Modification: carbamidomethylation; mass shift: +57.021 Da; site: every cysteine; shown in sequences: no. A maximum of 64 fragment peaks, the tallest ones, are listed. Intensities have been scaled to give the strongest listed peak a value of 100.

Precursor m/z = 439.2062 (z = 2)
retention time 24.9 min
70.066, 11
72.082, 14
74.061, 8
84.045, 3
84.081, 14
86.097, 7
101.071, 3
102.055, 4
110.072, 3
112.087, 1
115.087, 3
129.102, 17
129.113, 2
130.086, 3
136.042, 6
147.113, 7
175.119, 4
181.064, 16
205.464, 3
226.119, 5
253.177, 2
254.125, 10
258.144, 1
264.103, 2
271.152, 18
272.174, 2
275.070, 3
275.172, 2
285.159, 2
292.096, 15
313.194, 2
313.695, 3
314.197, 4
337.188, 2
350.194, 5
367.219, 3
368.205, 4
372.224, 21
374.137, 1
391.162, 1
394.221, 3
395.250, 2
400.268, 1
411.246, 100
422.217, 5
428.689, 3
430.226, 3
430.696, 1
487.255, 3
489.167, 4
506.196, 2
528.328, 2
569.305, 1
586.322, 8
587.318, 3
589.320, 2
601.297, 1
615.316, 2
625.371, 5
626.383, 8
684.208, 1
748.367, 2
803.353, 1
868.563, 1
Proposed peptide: M(diox)QVDPQK [highly likely]
Calculated monoisotopic mass: 876.4011 Da; Share of listed intensity explained: 36%; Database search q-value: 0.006; From protein: Solute carrier family 25 member 3 (SLC25A3, Q00325); Organism: Homo sapiens; Measured neutral mass: 876.398 Da; Stretches of unproven order: M1-Q2
Fragment matches:
70.066, 11 "immonium P"
72.082, 14 "immonium V"
74.061, 8 "unassigned"
84.045, 3 "immonium Q-NH3"
84.081, 14 "immonium K-NH3"
86.097, 7 "unassigned"
101.071, 3 "immonium Q"
102.055, 4 "unassigned"
110.072, 3 "unassigned"
112.087, 1 "unassigned"
115.087, 3 "unassigned"
129.102, 17 "y1-H2O"
129.113, 2 "unassigned"
130.086, 3 "y1-NH3"
136.042, 6 "a1"
147.113, 7 "y1"
175.119, 4 "unassigned"
181.064, 16 "unassigned"
205.464, 3 "unassigned"
226.119, 5 "unassigned"
253.177, 2 "unassigned"
254.125, 10 "unassigned"
258.144, 1 "y2-NH3"
264.103, 2 "a2"
271.152, 18 "unassigned"
272.174, 2 "unassigned"
275.070, 3 "b2-NH3"
275.172, 2 "y2"
285.159, 2 "unassigned"
292.096, 15 "b2"
313.194, 2 "unassigned"
313.695, 3 "unassigned"
314.197, 4 "unassigned"
337.188, 2 "unassigned"
350.194, 5 "unassigned"
367.219, 3 "unassigned"
368.205, 4 "unassigned"
372.224, 21 "y3"
374.137, 1 "b3-NH3"
391.162, 1 "b3"
394.221, 3 "unassigned"
395.250, 2 "unassigned"
400.268, 1 "unassigned"
411.246, 100 "unassigned"
422.217, 5 "unassigned"
428.689, 3 "unassigned"
430.226, 3 "unassigned"
430.696, 1 "precursor-NH3++"
487.255, 3 "y4"
489.167, 4 "b4-NH3"
506.196, 2 "b4"
528.328, 2 "unassigned"
569.305, 1 "unassigned"
586.322, 8 "y5"
587.318, 3 "unassigned"
589.320, 2 "unassigned"
601.297, 1 "unassigned"
615.316, 2 "unassigned"
625.371, 5 "unassigned"
626.383, 8 "unassigned"
684.208, 1 "unassigned"
748.367, 2 "unassigned"
803.353, 1 "unassigned"
868.563, 1 "unassigned"

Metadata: Origin (species): Homo sapiens. The sample: material: anti-Flag immunoprecipitate from whole-cell lysate; extract: Flag affinity pull-down, SDS-PAGE gel bands. The peptides come from proteins digested with trypsin. Fragment spectra were generated by HCD and measured on Q Exactive HF.